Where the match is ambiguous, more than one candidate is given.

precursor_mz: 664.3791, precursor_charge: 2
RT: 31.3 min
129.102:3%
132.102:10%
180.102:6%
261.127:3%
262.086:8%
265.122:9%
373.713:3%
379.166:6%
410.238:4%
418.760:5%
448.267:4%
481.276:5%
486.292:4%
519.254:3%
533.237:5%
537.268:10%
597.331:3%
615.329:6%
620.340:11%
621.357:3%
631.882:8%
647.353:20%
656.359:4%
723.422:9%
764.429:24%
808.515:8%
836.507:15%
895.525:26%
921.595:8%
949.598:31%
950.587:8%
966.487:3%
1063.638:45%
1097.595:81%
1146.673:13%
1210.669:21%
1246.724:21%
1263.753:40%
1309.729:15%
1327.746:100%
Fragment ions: 265.122: y2 +M(ox)V, 379.166: y3 +N, 723.422: b6, 836.507: b7 +I, 418.760: b7^2+, 949.598: b8 +L, 1063.638: b9 +N, 1210.669: b10 +M(ox), 410.238: b7-NH3^2+, 1146.673: b10-CH4SO, 597.331: b10-NH3^2+, 808.515: a7, 921.595: a8, 1327.746: precursor
Call: KPRNVQILNM(ox)V
Assignment confidence: very strong, 99%
Modifications: oxidation on M10
Molecular formula: C57H102N18O16S
Error: -0.4 ppm
Bond coverage: 5 of 10
Protein match: Mitochondrial import inner membrane translocase subunit Tim23 (TIMM23, O14925)
Residues: 110-120

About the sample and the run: The biological material was derived from Homo sapiens. The sample: strain: C1R.B*07:02; material: B-lymphoblastoid cells; genotype: transfected with HLA-B*07:02; treatment: uninfected; extract: HLA class I peptides immunopurified with W6/32 antibody; fraction: pool 3. Enzyme field: none; sample not digested. MS instrument: Q Exactive.